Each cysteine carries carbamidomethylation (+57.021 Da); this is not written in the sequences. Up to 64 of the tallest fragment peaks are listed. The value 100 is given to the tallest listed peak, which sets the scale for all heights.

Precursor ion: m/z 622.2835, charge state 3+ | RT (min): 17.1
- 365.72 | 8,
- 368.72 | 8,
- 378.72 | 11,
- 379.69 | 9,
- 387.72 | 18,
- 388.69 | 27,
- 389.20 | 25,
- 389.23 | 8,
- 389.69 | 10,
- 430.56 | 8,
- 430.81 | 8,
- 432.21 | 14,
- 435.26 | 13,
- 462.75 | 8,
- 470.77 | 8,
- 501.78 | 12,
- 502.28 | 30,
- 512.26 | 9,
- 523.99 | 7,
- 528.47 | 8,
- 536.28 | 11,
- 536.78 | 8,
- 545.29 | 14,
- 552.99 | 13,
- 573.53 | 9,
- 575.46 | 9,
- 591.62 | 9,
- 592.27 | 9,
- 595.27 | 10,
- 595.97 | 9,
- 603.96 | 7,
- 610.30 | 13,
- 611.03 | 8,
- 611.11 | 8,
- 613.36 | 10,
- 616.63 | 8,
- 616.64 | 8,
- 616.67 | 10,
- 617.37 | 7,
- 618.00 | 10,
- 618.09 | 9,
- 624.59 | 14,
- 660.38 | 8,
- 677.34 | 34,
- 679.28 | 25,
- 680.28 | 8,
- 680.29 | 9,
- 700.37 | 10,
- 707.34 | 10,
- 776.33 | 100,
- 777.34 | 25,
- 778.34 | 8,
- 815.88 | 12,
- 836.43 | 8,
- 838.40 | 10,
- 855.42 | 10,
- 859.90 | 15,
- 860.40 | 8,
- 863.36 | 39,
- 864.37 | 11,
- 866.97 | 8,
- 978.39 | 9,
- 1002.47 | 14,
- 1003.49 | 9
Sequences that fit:
1) FSGKAEGPLDSPSEGHSY (almost certain, 99%)
Modifications: none
Chemical formula: C81H117N21O30
Theoretical neutral mass: 1863.8275 Da
Precursor error: +0.6 ppm
Explained intensity: 41%
Cleavages seen: 8 of 17
Protein: ADP-ribosylation factor GTPase-activating protein 1 (ARFGAP1, Q8N6T3)
Position in protein: 294-311
Organism: Homo sapiens
Residues whose order the peaks leave open: F1-S2, G3-G7, E14-Y18
Peaks accounted for: [(776.33, "y7+"), (863.36, "y8+"), (677.34, "b7+"), (679.28, "y6+"), (777.34, "y7+ isotope"), (387.72, "b8++"), (545.29, "b11++"), (1002.47, "b10+"), (815.88, "y16++"), (501.78, "b10++"), (864.37, "y8+ isotope"), (1003.49, "b10+ isotope"), (592.27, "y5+"), (978.39, "y9+"), (616.63, "precursor-H2O+++"), (680.28, "y6+ isotope")]

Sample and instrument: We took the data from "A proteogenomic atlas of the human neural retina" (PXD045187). The sample was taken from Homo sapiens. The sample: material: neural retina; clinical group: healthy (no visual impairment). enzyme=chymotrypsin. Spectrometer: timsTOF Pro 2. Low-resolution MS/MS; allow 0.5 m/z on fragment masses.